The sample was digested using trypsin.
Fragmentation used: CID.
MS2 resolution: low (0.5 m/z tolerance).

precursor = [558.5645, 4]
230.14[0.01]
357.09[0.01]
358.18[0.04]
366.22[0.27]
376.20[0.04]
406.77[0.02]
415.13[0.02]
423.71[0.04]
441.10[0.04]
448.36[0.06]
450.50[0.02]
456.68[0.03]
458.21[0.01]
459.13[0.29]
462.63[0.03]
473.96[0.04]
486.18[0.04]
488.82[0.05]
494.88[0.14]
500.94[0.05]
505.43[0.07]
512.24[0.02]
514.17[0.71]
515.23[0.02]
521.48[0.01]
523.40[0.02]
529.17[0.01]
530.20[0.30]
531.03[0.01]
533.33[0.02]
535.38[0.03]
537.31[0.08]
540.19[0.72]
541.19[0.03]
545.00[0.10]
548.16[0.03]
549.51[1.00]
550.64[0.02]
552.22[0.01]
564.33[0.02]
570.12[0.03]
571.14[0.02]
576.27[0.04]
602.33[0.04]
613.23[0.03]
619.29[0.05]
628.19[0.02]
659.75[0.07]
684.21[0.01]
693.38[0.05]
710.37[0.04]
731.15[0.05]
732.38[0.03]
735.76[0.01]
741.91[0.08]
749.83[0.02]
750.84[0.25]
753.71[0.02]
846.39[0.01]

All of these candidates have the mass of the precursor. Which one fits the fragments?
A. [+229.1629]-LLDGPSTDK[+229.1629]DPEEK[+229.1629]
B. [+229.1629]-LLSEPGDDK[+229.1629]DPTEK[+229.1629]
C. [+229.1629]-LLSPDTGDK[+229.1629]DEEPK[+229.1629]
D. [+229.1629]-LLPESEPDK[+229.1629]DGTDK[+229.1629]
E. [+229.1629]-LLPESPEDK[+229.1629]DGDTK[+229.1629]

Candidate A, [+229.1629]-LLDGPSTDK[+229.1629]DPEEK[+229.1629]. The number of matched b and y ions is 17 for A, 4 for B, 12 for C, 4 for D and 4 for E.

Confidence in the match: 99%
Peaks accounted for:
m/z 376.20: y1
m/z 505.43: y2
m/z 366.22: y4++
m/z 710.37: y8++
m/z 693.38: b9++
m/z 750.84: b10++